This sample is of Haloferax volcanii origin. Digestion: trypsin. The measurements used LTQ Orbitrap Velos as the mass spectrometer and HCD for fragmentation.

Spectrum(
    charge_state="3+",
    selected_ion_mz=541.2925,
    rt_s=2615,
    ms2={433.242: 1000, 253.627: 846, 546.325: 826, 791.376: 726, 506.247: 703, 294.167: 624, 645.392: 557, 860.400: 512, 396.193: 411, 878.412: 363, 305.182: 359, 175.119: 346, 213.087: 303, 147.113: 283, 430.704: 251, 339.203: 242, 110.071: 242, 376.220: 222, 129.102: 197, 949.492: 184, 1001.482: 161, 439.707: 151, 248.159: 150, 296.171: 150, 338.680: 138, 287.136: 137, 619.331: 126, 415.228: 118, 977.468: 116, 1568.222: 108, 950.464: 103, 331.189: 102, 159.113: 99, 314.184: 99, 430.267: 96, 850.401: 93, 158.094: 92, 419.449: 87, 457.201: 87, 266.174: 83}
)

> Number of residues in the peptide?
Residue count: 16.

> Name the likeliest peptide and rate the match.
RHPDIGDSVVIGAGTK, probability 0.99

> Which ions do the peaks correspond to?
433.242  y5
253.627  b4++
546.325  y6
791.376  b7
506.247  b4
294.167  b2
645.392  y7
860.400  b8-H2O
396.193  b7++
878.412  b8
305.182  y3
213.087  int. PD
147.113  y1
430.704  b8-H2O++
110.071  imm(H)
376.220  y4
129.102  y1-H2O
439.707  b8++
248.159  y2
338.680  b6++
287.136  int. GAGT
619.331  b5
415.228  y5-H2O
266.174  a2

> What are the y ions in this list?
y1, y2, y3, y4, y5, y6 and y7.

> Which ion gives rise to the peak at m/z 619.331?
The peak at m/z 619.331 is b5: the first 5 residues (RHPDI), charge 1+.